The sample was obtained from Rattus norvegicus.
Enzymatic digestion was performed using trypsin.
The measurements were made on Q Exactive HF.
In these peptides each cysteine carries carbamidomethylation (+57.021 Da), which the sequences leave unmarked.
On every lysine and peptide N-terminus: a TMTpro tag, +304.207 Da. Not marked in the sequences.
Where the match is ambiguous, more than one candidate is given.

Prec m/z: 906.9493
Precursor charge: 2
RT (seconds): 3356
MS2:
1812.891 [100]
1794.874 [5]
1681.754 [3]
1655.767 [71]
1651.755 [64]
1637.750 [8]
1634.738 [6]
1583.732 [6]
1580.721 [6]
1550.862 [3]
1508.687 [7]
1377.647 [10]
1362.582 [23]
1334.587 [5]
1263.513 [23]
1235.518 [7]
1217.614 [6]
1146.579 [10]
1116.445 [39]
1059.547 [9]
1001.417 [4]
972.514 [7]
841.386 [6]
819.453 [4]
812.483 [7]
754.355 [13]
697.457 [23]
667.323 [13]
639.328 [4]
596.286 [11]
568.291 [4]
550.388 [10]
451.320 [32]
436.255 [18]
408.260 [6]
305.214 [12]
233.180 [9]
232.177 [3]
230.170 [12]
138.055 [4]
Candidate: MCASSCDFVK
Reliability: secure
Alternative assignments: none
Molecular formula: C64[13C]14H127N15[15N]4O23S3
Monoisotopic mass: 1811.8865 Da
Error: -1.4 ppm
Taxon: Rattus norvegicus
Neutral mass: 1811.884 Da
Explained peaks: 451.320 -> y1 +K, 550.388 -> y2 +V, 697.457 -> y3 +F, 812.483 -> y4 +D, 972.514 -> y5 +C, 1059.547 -> y6 +S, 1146.579 -> y7 +S, 1217.614 -> y8 +A, 1377.647 -> y9 +C, 436.255 -> b1 +M, 596.286 -> b2 +C, 667.323 -> b3 +A, 754.355 -> b4 +S, 841.386 -> b5 +S, 1001.417 -> b6 +C, 1116.445 -> b7 +D, 1263.513 -> b8 +F, 1362.582 -> b9 +V, 408.260 -> a1, 568.291 -> a2, 639.328 -> a3, 1235.518 -> a8, 1334.587 -> a9, 1812.891 -> parent, 305.214 -> tag ion